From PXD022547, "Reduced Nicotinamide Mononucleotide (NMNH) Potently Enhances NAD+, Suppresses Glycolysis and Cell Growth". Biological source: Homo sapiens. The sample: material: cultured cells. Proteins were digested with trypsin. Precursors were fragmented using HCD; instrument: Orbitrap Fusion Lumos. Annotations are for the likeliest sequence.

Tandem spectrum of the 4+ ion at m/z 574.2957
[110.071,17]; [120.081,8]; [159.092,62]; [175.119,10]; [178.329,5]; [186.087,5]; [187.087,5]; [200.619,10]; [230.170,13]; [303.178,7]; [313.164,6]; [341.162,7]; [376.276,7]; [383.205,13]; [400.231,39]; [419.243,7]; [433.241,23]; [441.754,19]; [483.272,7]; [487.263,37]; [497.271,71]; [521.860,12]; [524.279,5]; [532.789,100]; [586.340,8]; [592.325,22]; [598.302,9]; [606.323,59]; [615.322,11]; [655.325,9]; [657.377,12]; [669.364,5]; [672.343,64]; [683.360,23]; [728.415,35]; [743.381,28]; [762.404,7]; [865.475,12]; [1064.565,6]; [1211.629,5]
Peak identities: {"175.119": "y1", "303.178": "y3", "400.231": "y4", "200.619": "y4^2", "487.263": "y5", "615.322": "y6", "672.343": "y7", "743.381": "y8", "586.340": "b4", "657.377": "b5", "728.415": "b6", "865.475": "b7", "433.241": "b7^2", "497.271": "b8^2", "1064.565": "b9", "532.789": "b9^2", "1211.629": "b10", "606.323": "b10^2", "683.360": "b12^2", "383.205": "y4-17", "524.279": "b9-17^2", "186.087": "internal GQ", "341.162": "internal PGW", "110.071": "immonium H", "120.081": "immonium F", "159.092": "immonium W", "230.170": "intact tag"}
Best candidate: (tmt)-GAVEAAHQAFPGWAGQSPGAR
Estimated confidence: 99%
Modifications: a TMT 6/10/11-plex tag on the N-terminus
Chemical formula: C99[13C]4H153N30[15N]O29
Species: Homo sapiens